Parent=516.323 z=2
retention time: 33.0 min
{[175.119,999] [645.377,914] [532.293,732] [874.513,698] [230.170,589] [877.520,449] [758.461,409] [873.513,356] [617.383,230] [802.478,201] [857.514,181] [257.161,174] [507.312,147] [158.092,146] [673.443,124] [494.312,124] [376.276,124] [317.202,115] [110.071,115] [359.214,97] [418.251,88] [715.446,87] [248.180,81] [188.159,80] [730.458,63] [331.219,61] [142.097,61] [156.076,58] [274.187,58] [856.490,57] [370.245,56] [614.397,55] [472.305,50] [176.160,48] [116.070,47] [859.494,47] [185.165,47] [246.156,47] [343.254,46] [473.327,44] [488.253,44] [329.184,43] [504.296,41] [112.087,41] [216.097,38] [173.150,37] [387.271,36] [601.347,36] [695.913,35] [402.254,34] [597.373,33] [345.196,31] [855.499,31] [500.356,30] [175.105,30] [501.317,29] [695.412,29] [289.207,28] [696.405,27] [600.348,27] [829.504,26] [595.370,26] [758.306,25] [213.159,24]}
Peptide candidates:
1) [TMT6plex]-STNIIVR, probability 99%
Modified residues: a TMT 6/10/11-plex tag on the N-terminus | Chemical formula: C42[13C]4H83N12[15N]O13 | Share of listed intensity explained: 56% | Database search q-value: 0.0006 | Precursor neutral mass: 1030.631 Da | Stretches of unproven order: none
Ions assigned: 175.119 y(1), 645.377 b(4), 532.293 b(3), 230.170 whole tag, 758.461 b(5), 617.383 a(4), 257.161 y(2)-17, 158.092 y(1)-17, 317.202 b(1), 418.251 b(2), 715.446 y(6), 274.187 y(2), 370.245 y(3)-17, 614.397 y(5), 185.165 int(IV-28), 329.184 int(TNI), 504.296 a(3), 112.087 immonium R-17, 216.097 int(TN), 387.271 y(3), 597.373 y(5)-17, 500.356 y(4), 289.207 a(1), 213.159 int(IV)

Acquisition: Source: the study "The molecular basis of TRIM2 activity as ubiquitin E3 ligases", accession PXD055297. Species in the dataset: Homo sapiens and Mus musculus. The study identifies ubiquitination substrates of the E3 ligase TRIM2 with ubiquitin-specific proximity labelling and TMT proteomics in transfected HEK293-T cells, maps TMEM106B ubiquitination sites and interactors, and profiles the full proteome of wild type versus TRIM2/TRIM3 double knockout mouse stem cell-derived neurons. Experimental condition: method: TMT isobaric labelling, high pH reversed-phase fractionation, nanoLC-MS/MS DDA; fraction: fraction 10. Proteolysis: trypsin. The fragments were produced by HCD.